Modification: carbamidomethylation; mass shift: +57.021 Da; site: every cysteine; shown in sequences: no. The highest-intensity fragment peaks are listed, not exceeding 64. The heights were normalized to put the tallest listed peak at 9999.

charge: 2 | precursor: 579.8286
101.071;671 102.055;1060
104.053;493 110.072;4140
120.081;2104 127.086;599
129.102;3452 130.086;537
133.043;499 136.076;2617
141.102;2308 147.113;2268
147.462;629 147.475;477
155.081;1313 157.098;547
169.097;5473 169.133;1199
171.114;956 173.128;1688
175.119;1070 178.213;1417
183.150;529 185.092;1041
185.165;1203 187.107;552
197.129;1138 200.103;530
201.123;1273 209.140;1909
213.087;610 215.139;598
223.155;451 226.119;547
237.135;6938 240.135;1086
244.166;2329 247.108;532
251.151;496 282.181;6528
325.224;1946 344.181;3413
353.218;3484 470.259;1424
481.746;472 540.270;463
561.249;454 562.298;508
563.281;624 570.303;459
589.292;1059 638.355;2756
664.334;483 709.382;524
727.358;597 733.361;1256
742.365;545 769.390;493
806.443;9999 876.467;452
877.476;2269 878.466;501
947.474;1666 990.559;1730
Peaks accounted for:
  147.11 y1 +K
  244.17 y2 +P
  470.26 y4 +PE
  638.36 y6 +PA
  709.38 y7 +A
  806.44 y8 +P
  877.48 y9 +A
  990.56 y10 +L
  169.10 b2 +PA
  282.18 b3 +L
  353.22 b4 +A
  129.10 y1-H2O
  130.09 y1-NH3
  141.10 a2
  325.22 a4
  240.14 int(APA)
  563.28 int(PAPAPE)
  102.06 E immonium
  878.47 y9 iso1
Match: PALAPAPAPEPK, near certain, 99%
Chemical formula: C54H87N13O15
Mass error: -1.6 ppm
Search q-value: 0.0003
Termini: one end was not made by the enzyme
Order not shown by the fragments: P1-A2, P7-A8, P9-E10

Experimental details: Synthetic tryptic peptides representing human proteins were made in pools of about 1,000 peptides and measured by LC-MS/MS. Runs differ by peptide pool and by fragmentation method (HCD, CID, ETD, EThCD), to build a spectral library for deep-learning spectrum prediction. Instrument = Orbitrap Fusion ETD; fragmentation = HCD. Source: synthetic peptides.